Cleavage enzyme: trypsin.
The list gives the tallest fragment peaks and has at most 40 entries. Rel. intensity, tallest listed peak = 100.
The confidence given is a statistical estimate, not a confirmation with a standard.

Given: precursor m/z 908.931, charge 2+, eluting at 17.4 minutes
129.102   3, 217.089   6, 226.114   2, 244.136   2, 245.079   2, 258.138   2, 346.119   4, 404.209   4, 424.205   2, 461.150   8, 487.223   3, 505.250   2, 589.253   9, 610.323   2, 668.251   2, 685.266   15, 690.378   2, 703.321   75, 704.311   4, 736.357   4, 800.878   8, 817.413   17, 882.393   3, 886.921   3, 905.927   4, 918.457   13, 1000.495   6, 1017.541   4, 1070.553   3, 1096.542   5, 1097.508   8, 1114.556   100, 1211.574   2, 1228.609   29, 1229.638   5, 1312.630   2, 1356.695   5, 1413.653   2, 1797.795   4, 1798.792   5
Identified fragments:
1114.56 y10
1228.61 y11
817.41 y7
685.27 b6-H2O
918.46 y8
589.25 b5
461.15 b4
800.88 y14^2
1000.50 y9-NH3
1096.54 y10-H2O
1356.70 y12
346.12 b3
1017.54 y9
404.21 y3
129.10 y1-H2O
882.39 b8-NH3
1211.57 b11
1413.65 b13
Leading candidate: TDEDKNPVTNPTTQEK (98%)
PTMs: none
Formula: C74H121N21O32
Bond coverage: 10 of 15
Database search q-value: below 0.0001